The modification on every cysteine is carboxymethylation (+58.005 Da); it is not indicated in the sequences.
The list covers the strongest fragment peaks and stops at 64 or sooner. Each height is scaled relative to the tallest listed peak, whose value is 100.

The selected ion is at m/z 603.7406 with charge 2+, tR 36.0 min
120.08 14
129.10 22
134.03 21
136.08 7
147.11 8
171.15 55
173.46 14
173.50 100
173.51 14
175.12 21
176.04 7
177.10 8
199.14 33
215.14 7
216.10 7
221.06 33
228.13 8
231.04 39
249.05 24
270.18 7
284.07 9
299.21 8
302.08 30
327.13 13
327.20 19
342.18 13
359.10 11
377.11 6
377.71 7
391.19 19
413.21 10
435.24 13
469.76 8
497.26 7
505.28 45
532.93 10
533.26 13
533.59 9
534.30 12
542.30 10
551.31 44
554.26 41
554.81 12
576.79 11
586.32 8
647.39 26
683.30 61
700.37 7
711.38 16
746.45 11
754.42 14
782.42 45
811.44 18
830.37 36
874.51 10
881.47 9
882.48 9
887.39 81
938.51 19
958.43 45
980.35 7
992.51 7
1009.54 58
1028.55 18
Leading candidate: CSAGFEYSER
Confidence: 99%
Formula: C50H71N13O20S
Calculated mass: 1205.4659 Da
Precursor mass error: +0.6 ppm
Bonds covered: 7 of 9
Measured neutral mass: 1205.467 Da
Residues the ladder does not order: C1-S2, S8-E9
Fragment ions: 887.39 y7, 683.30 y5, 958.43 y8, 554.26 y4, 231.04 b2-H2O, 830.37 y6, 221.06 a2, 302.08 b3-H2O, 249.05 b2, 134.03 a1, 175.12 y1, 391.19 y3, 120.08 imm(F), 359.10 b4-H2O, 136.08 imm(Y), 216.10 internal SAG, 377.11 b4

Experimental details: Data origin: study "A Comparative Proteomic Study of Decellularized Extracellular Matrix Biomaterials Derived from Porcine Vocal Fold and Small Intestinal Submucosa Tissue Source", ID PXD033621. organism=Sus scrofa. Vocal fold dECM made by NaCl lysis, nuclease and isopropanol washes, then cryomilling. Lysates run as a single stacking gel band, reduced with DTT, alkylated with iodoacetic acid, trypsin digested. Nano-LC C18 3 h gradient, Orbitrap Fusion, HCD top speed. The sample: material: vocal fold; treatment: native (not decellularized). The enzyme used for digestion was trypsin. The mass spectrometer was Orbitrap Fusion.